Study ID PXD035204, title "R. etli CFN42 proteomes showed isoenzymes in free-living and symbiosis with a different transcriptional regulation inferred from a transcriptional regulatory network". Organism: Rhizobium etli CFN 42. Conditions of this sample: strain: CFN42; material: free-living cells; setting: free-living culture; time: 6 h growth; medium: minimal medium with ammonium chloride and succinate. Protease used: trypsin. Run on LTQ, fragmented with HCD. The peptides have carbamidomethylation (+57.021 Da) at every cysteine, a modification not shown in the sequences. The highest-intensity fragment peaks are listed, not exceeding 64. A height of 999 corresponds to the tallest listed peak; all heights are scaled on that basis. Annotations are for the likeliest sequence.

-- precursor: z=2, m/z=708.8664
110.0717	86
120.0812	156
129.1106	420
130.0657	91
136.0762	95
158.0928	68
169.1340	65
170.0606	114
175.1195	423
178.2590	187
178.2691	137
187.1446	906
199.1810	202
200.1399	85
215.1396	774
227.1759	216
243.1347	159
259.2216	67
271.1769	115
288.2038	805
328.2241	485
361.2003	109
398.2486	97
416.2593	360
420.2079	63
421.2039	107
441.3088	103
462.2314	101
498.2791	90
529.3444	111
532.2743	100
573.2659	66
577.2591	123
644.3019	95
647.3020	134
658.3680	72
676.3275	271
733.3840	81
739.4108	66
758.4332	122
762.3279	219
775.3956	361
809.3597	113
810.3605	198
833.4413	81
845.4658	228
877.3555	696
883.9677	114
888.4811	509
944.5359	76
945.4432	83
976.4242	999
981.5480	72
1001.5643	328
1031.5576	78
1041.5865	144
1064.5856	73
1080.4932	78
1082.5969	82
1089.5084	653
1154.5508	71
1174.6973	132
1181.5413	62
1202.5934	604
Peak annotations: {"175.1195": "y1", "288.2038": "y2", "532.2743": "y4", "647.3020": "y5", "762.3279": "y6", "877.3555": "y7", "976.4242": "y8", "1089.5084": "y9", "1202.5934": "y10", "215.1396": "b2", "328.2241": "b3", "441.3088": "b4", "158.0928": "y1-NH3", "271.1769": "y2-NH3", "187.1446": "a2", "199.1810": "IL-CO internal", "227.1759": "IL internal"}
Sequence: TILLVDDDEDLR
ID confidence: very high
Modified residues: none; Monoisotopic mass: 1415.7144 Da; Explained intensity: 54%; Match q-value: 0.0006; Source protein: Two-component response regulator protein (RHE_CH03968, Q2K373); Position in protein: 5-16; Organism: Rhizobium etli; Observed mass: 1415.718 Da